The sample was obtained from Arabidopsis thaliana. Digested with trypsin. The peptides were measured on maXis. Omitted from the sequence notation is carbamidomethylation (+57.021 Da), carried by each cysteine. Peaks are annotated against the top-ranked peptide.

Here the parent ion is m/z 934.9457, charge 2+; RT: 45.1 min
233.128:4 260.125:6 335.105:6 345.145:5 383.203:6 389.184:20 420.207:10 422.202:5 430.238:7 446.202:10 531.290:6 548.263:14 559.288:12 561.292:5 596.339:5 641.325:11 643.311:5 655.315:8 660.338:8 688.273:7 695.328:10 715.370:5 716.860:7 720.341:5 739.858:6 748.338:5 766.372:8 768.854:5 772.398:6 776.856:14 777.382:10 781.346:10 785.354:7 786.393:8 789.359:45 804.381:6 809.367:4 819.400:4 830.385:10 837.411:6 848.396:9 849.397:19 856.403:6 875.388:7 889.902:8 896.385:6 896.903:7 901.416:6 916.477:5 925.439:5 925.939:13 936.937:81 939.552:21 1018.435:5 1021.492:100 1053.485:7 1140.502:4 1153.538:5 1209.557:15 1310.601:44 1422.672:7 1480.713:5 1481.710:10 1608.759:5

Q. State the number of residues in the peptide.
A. It has 18 residues.

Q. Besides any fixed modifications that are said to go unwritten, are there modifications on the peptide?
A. Yes, as follows: oxidation on M1.

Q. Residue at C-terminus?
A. Lysine, written K.

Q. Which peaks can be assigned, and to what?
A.
- 233.128: a(2)
- 389.184: b(3)
- 420.207: y(4)
- 446.202: b(4)
- 548.263: y(5)
- 559.288: b(5)
- 596.339: b(6)-CH4SO
- 643.311: b(6)-NH3
- 660.338: b(6)
- 695.328: y(6)
- 766.372: y(7)
- 819.400: y(8)-H2O
- 830.385: b(8)-H2O
- 837.411: y(8)
- 848.396: b(8)
- 925.939: prec-H2O 2+
- 1021.492: y(10)
- 1209.557: y(12)
- 1310.601: y(13)
- 1480.713: y(15)
- 1481.710: y(15) isotope
- 1608.759: y(16)

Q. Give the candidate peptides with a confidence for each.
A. M[+15.9949]LQGLTGMPSAAFQGESK (confident, 99%)

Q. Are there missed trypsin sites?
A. None present.

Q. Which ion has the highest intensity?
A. Identity of m/z 1021.492: y(10) - the last 10 residues (PSAAFQGESK), charge 1+.

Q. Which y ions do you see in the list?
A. y4, y5, y6, y7, y8, y10, y12, y13, y15 and y16.

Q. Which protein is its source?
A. Uncharacterized protein (AXX17_At4g03010, A0A178V0R0), residues 119 to 136.